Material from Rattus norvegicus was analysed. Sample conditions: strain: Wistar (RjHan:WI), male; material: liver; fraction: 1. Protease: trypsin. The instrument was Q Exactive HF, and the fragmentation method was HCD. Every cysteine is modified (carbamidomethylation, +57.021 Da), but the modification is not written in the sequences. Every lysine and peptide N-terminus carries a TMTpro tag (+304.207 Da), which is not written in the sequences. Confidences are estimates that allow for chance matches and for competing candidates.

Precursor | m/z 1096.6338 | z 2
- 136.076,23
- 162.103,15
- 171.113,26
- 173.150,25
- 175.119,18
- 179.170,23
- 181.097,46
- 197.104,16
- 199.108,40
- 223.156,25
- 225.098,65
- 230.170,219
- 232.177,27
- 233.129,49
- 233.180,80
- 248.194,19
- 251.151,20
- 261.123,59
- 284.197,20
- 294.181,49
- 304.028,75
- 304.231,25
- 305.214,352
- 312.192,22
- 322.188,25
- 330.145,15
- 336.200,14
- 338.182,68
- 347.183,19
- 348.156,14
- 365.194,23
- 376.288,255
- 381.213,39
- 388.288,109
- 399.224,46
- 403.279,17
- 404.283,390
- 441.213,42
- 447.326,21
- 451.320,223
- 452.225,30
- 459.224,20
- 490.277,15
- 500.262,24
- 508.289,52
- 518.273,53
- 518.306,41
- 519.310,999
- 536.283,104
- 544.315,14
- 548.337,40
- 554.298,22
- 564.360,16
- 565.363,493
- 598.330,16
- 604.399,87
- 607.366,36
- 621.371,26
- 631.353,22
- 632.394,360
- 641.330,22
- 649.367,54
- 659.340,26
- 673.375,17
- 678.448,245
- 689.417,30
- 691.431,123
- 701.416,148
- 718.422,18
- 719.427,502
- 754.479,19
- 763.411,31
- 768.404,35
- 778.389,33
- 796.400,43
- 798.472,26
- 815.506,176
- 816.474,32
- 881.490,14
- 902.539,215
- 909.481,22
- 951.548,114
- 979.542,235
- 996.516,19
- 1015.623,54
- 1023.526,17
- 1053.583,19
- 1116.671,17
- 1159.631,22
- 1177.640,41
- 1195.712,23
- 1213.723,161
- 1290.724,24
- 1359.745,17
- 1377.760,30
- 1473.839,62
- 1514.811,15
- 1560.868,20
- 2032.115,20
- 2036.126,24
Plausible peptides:
  VDLSPYPTISHINK	high
PTMs: only the fixed ones; Matched intensity: 81%; Bond coverage: 13 of 13; Taxon: Rattus norvegicus; Residues the ladder does not order: none
Peak assignments:
* 136.076 = Imm-Y
* 171.113 = internal-PT-28
* 181.097 = internal-PT-18
* 197.104 = internal-SH-28
* 199.108 = internal-PT
* 223.156 = internal-HI-28
* 225.098 = internal-SH
* 233.129 = internal-PY-28
* 251.151 = internal-HI
* 261.123 = internal-PY
* 294.181 = internal-PTI-18
* 305.214 = intact tag
* 312.192 = internal-PTI
* 330.145 = internal-SPY-18
* 338.182 = internal-ISH
* 348.156 = internal-SPY
* 365.194 = internal-HIN
* 376.288 = a1
* 399.224 = internal-PTIS
* 404.283 = b1
* 451.320 = y1
* 452.225 = internal-SHIN
* 459.224 = internal-PYPT
* 519.310 = b2
* 536.283 = internal-PTISH
* 548.337 = y2-17
* 565.363 = y2
* 604.399 = a3
* 607.366 = y8^2
* 632.394 = b3
* 649.367 = internal-PTISHI
* 659.340 = internal-PYPTIS
* 678.448 = y3
* 691.431 = a4
* 701.416 = b4-18
* 719.427 = b4
* 798.472 = b5-18
* 815.506 = y4
* 816.474 = b5
* 902.539 = y5
* 951.548 = a6
* 979.542 = b6
* 1015.623 = y6
* 1116.671 = y7
* 1159.631 = b8-18
* 1177.640 = b8
* 1195.712 = y8-18
* 1213.723 = y8
* 1290.724 = b9
* 1359.745 = b10-18
* 1377.760 = b10
* 1473.839 = y10
* 1514.811 = b11
* 1560.868 = y11